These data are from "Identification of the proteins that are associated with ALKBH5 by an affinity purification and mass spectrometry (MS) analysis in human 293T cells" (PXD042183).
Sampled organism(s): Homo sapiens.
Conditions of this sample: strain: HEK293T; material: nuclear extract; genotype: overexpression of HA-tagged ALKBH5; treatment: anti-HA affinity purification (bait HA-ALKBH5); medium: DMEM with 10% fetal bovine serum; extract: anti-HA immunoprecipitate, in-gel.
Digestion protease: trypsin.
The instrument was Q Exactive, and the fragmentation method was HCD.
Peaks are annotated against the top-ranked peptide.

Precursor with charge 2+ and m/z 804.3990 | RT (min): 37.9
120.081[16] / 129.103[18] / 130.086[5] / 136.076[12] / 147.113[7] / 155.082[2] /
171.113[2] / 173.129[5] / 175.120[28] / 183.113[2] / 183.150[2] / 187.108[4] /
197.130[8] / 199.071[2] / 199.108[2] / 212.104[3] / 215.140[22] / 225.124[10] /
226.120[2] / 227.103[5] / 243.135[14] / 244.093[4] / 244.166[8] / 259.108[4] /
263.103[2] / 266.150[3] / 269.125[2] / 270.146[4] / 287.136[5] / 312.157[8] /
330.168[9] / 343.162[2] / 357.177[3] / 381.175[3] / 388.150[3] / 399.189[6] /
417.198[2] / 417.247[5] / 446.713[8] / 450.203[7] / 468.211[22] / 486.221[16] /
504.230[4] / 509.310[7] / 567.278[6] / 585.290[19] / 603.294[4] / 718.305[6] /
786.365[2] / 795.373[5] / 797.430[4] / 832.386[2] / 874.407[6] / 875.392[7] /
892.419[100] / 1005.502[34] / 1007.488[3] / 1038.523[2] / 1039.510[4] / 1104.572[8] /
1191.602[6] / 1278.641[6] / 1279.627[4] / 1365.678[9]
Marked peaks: 136.076 (immonium Y); 175.120 (y1); 187.108 (SV internal); 215.140 (a2); 225.124 (b2-H2O); 243.135 (b2); 312.157 (b3-H2O); 330.168 (b3); 399.189 (b4-H2O); 417.198 (b4); 446.713 (y8²⁺); 486.221 (b5-H2O); 504.230 (b5); 585.290 (b6-H2O); 603.294 (b6); 795.373 (y7); 874.407 (y8-H2O); 875.392 (y8-NH3); 892.419 (y8); 1005.502 (y9); 1104.572 (y10); 1191.602 (y11); 1278.641 (y12); 1365.678 (y13)
Best match: [Acetyl]-SLSSSVLPPSYASDR (confidence 85%)
Mods: acetylation on the N-terminus | Monoisotopic mass: 1606.7839 Da | Explained intensity: 64% | Backbone bonds with an ion: 8 of 14 | Source protein: RNA demethylase ALKBH5 (ALKBH5, Q6P6C2) | Protein's organism: Homo sapiens